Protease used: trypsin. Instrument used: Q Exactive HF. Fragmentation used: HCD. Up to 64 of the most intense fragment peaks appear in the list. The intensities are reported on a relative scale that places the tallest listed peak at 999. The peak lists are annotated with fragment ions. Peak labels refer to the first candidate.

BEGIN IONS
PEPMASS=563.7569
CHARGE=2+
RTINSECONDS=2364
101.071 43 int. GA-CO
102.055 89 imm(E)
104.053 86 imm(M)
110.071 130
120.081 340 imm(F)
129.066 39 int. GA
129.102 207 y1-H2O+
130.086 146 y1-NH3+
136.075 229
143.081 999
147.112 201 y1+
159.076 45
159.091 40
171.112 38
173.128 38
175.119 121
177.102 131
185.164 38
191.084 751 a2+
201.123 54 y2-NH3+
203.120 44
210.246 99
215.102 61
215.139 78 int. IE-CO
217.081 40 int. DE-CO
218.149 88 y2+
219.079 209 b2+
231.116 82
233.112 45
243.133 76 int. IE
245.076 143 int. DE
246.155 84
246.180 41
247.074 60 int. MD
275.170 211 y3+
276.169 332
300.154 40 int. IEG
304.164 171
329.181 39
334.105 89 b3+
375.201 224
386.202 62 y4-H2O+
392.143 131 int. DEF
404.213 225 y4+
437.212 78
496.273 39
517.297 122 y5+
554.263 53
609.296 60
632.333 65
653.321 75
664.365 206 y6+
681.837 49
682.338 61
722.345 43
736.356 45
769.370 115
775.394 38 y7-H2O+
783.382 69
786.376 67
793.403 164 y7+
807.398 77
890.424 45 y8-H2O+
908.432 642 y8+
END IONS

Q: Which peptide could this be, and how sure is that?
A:
* SMDEFIEGAK [0.99]

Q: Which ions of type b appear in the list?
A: b2 and b3.